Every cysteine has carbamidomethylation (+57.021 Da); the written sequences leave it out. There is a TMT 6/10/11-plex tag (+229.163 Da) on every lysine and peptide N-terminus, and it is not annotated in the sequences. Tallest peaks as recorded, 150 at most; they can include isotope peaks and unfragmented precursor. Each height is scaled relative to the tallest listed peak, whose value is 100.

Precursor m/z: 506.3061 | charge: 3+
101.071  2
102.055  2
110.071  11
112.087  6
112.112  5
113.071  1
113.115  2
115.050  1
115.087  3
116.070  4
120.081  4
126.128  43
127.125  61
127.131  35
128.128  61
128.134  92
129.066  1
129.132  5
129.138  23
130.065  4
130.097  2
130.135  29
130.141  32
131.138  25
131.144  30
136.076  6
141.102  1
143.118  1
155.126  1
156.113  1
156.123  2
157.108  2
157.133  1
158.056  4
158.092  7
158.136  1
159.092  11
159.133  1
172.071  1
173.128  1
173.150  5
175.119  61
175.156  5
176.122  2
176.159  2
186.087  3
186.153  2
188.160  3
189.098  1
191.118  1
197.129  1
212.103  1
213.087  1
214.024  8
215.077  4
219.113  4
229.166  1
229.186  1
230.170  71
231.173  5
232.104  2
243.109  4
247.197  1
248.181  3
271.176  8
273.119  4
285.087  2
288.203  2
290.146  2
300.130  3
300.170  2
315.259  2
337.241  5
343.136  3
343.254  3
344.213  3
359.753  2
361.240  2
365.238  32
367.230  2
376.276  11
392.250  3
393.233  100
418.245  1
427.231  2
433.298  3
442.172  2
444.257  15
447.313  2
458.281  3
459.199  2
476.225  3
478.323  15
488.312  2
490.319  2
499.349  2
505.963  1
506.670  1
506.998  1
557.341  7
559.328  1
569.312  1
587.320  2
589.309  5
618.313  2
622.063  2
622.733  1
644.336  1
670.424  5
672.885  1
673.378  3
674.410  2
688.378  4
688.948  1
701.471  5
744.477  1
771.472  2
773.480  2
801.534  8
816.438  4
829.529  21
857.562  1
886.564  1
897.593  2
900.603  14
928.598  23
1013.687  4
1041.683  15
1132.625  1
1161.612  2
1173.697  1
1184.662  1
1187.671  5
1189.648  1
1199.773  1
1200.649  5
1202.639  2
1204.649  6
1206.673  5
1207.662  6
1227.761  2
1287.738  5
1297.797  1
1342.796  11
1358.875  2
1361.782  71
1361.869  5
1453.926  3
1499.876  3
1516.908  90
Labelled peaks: y1 +R (175.119) | y2 +D (290.146) | y3 +W (476.225) | y4 +L (589.309) | y5 +V (688.378) | y6 +Q (816.438) | y7 +K (1173.697) | b1 +N (344.213) | b2 +K (701.471) | b3 +Q (829.529) | b4 +V (928.598) | b5 +L (1041.683) | b6 +W (1227.761) | b7 +D (1342.796) | y1-H2O (157.108) | y1-NH3 (158.092) | y2-NH3 (273.119) | y3-NH3 (459.199) | a3 (801.534) | a4 (900.603) | a5 (1013.687) | a6 (1199.773) | precursor (1516.908) | imm Q (101.071) | imm R-NH3 (112.087) | imm W (159.092) | tag ion (230.170) | tag reporter (126.128) | tag reporter (127.125) | tag reporter (127.131) | tag reporter (128.128) | tag reporter (128.134) | tag reporter (129.132) | tag reporter (129.138) | tag reporter (130.135) | tag reporter (130.141) | tag reporter (131.138) | tag reporter (131.144) | y1 13C (176.122) | tag ion 13C (231.173)
Candidate: NKQVLWDR
Probability correct: 99%
Close rivals: n/a
Modifications: only the fixed ones
Molecular formula: C63[13C]8H115N17[15N]2O17
Monoisotopic mass: 1515.8927 Da
Precursor error: +2.5 ppm
Share of listed intensity explained: 62%
Observed mass: 1515.896 Da
Residues whose order the peaks leave open: none

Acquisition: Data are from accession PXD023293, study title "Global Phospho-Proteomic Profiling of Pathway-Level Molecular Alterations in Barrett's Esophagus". The biological material was derived from Homo sapiens. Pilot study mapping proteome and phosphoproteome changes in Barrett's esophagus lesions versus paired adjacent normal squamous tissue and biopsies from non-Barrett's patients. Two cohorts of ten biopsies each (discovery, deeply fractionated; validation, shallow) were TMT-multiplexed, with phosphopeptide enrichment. The sample: material: esophageal biopsy; multiplexed: Barrett's esophagus, paired adjacent normal and non-Barrett's control biopsies. The peptides result from digestion with trypsin. Acquisition was done on Q Exactive HF-X. Where isotope peaks gave a fragment's charge, it was converted to its singly charged m/z.